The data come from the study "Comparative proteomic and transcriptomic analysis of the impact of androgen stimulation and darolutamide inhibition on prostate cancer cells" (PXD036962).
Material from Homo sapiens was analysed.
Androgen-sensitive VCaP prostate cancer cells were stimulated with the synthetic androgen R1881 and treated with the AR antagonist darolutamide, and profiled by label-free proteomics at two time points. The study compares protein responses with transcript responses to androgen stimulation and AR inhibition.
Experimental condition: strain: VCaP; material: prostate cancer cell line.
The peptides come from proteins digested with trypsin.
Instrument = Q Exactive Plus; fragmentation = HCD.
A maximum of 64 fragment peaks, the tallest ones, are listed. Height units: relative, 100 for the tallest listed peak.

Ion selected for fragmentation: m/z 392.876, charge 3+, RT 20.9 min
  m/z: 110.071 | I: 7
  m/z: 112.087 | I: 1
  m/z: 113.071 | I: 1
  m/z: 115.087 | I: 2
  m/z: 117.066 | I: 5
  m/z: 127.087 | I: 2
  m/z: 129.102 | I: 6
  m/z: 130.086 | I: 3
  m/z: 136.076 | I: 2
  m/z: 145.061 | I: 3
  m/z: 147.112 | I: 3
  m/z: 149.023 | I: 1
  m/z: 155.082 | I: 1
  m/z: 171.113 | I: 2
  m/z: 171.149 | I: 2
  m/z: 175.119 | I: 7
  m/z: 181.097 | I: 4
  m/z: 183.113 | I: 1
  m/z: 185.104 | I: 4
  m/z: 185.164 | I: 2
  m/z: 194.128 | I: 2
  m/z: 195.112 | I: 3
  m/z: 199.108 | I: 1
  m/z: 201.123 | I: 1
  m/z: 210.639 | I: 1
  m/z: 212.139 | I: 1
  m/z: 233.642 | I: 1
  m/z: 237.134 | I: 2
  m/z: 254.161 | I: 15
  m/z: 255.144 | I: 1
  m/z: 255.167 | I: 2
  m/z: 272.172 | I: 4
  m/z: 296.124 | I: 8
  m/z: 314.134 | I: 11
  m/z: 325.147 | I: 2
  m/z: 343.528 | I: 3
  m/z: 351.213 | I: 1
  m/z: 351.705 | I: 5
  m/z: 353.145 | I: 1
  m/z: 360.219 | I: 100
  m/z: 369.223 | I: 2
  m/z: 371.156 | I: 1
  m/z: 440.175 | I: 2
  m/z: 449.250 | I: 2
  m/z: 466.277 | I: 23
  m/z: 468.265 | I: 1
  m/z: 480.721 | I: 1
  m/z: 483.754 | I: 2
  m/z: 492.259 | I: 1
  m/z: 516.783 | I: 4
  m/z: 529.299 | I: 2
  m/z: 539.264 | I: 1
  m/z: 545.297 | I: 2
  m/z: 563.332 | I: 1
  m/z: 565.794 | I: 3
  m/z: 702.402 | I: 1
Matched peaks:
175.119	y1
272.172	y2
369.223	y3
466.277	y4
233.642	y4 2+
360.219	y6 2+
516.783	y9 2+
545.297	y10 2+
145.061	b2
254.161	y2-H2O
255.144	y2-NH3
351.213	y3-H2O
449.250	y4-NH3
702.402	y6-NH3
351.705	y6-NH3 2+
325.147	b4-H2O
440.175	b5-H2O
117.066	a2
127.087	internal GP-CO
155.082	internal GP
171.113	internal PT-CO
181.097	internal PT-H2O
195.112	internal PP
199.108	internal PT
296.124	internal PTD-H2O
314.134	internal PTD
371.156	internal GPTD
112.087	imm R-NH3
Leading candidate: SGPTDPRPPPR
Certainty: 99%
PTMs: none
Source protein: Transcription factor p65 (RELA, Q04206)
Taxon: Homo sapiens
Measured neutral mass: 1175.606 Da
Termini: one end was not made by the enzyme
Residues the ladder does not order: P3-D5, P6-R7